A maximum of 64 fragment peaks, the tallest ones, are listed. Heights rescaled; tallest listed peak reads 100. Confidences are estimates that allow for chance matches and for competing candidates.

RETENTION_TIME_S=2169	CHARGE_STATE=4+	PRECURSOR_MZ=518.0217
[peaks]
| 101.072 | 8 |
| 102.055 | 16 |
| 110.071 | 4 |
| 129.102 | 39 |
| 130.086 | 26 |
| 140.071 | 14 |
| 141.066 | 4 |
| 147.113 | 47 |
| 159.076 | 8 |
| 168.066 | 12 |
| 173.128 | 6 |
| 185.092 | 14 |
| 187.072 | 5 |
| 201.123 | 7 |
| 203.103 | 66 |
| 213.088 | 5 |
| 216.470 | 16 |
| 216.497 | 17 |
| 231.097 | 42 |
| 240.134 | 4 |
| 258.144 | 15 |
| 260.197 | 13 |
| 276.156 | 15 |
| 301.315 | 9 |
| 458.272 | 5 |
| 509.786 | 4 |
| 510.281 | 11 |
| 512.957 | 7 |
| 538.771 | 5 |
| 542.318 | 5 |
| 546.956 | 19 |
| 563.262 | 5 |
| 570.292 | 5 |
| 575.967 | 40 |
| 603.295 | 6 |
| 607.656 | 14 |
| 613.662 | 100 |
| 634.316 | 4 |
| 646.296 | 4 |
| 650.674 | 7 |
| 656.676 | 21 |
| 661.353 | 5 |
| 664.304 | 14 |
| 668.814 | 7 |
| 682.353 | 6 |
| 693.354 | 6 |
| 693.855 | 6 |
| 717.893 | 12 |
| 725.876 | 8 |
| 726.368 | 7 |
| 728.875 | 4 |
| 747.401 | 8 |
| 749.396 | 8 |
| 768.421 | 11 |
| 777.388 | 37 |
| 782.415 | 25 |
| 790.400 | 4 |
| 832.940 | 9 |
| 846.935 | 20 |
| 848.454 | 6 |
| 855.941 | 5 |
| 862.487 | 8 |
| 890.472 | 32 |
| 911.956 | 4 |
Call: TELSPRPGAAGRELTQEEK
How sure: secure
PTMs: none
Error: +1.4 ppm
Intensity explained: 56%
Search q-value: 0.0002
Residues the ladder does not order: P5-R6, P7-Q16
Peak identities: 147.113 y1, 276.156 y2, 203.103 y3 2+, 693.354 y13 2+, 546.956 y15 3+, 575.967 y16 3+, 613.662 y17 3+, 656.676 y18 3+, 231.097 b2, 832.940 b16 2+, 129.102 y1-H2O, 130.086 y1-NH3, 258.144 y2-H2O, 213.088 b2-H2O, 173.128 LS-CO internal, 185.092 SP internal, 201.123 LS internal, 510.281 PGAAGR internal, 101.072 Imm-Q, 102.055 Imm-E, 693.855 y13 2+ M+1

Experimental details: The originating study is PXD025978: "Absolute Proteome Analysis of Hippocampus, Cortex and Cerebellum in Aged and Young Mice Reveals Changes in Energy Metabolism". Sample from Mus musculus. Recorded for this sample: strain: C57BL/10J; extract: SDS lysate, MED FASP LysC and trypsin digest. Cleaved with trypsin. Spectra from Q Exactive HF, fragmentation method HCD.